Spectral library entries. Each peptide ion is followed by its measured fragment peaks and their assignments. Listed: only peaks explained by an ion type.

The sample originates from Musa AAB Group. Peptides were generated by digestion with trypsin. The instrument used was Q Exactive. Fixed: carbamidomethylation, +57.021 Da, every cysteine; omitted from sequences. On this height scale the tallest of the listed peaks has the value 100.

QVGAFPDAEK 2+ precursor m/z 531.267
(88.040,9) (imm. D)
(102.055,17) (imm. E)
(120.081,77) (imm. F)
(130.087,35) (y1-NH3)
(147.112,44) (y1)
(200.143,100) (a2)
(210.123,24) (b2-H2O)
(211.109,22) (b2-NH3)
(228.134,41) (b2)
(268.129,22) (b3-NH3)
(284.125,8) (int PDA)
(339.166,31) (b4-NH3)
(347.192,23) (y3)
(353.675,8) (y6^2)
(413.164,11) (int PDAE)
(462.220,8) (y4)
(485.247,9) (b5-H2O)
(522.260,44) (precursor-H2O^2)
(559.271,81) (y5)
(697.321,9) (b7-H2O)
(706.340,33) (y6)
(834.396,58) (y8)
Assignment confidence: 0.99

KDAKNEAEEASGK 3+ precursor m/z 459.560
(101.108,3) (a1)
(102.055,17) (imm. E)
(129.102,100) (y1-H2O)
(147.112,16) (y1)
(159.077,3) (int AS)
(173.091,3) (y4-NH3^2)
(200.140,5) (int AK)
(201.087,8) (int EA)
(204.134,17) (y2)
(227.103,3) (b2-NH3)
(270.643,6) (b5-NH3^2)
(291.166,21) (y3)
(297.155,3) (b3-H2O)
(315.166,10) (b3)
(335.167,3) (b6-NH3^2)
(343.679,2) (b6^2)
(362.204,17) (y4)
(370.680,6) (b7-NH3^2)
(443.715,3) (b8^2)
(453.884,45) (precursor-NH3^3)
(473.233,3) (y5-H2O)
(491.245,24) (y5)
(531.755,6) (y10^2)
(602.274,9) (y6-H2O)
(615.779,6) (b12^2)
(616.273,10) (y12-NH3^2)
(620.286,29) (y6)
(624.788,30) (y12^2)
(691.325,26) (y7)
(820.361,7) (y8)
(916.389,2) (y9-H2O)
(934.407,10) (y9)
Assignment confidence: 0.99

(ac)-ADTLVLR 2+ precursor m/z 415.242
(72.081,6) (imm. V)
(74.061,16) (imm. T)
(88.040,32) (imm. D)
(114.055,100) (b1)
(175.119,53) (y1)
(189.087,38) (int DT-CO)
(199.071,12) (int DT-H2O)
(213.159,5) (int LV)
(217.081,8) (int DT)
(229.081,31) (b2)
(271.176,6) (y2-NH3)
(288.203,31) (y2)
(302.134,6) (a3)
(349.712,25) (y6-H2O^2)
(387.271,84) (y3)
(425.198,3) (b4-H2O)
(500.356,53) (y4)
(601.406,27) (y5)
(698.415,6) (y6-H2O)
(716.426,15) (y6)
Assignment confidence: 0.99

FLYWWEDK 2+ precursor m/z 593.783
(86.097,100) (imm. L/I)
(120.081,82) (imm. F)
(129.102,14) (y1-H2O)
(136.075,33) (imm. Y)
(147.112,4) (y1)
(159.092,8) (imm. W)
(233.164,39) (a2)
(261.159,8) (b2)
(262.141,4) (y2)
(350.147,6) (int YW)
(391.182,5) (y3)
(577.257,5) (y4)
(763.329,6) (y5)
(926.391,17) (y6)
Assignment confidence: 0.99

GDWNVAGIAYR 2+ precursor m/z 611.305
(86.097,28) (imm. L/I)
(136.075,11) (imm. Y)
(159.091,74) (imm. W)
(175.118,17) (y1)
(214.116,7) (int NV)
(235.108,2) (int AY)
(242.150,4) (int AGI)
(301.129,21) (int WN)
(321.155,5) (y2-NH3)
(338.178,7) (y2)
(341.122,6) (b3-H2O)
(359.136,5) (b3)
(392.192,3) (y3-NH3)
(400.198,3) (int WNV)
(409.220,17) (y3)
(416.157,2) (int DWN)
(455.170,2) (b4-H2O)
(456.154,4) (b4-NH3)
(473.177,9) (b4)
(522.306,4) (y4)
(544.248,3) (a5)
(555.218,8) (b5-NH3)
(572.244,8) (b5)
(579.325,42) (y5)
(602.794,2) (precursor-NH3^2)
(626.257,3) (b6-NH3)
(650.361,100) (y6)
(749.429,22) (y7)
(846.447,4) (y8-NH3)
(863.472,19) (y8)
Assignment confidence: 0.99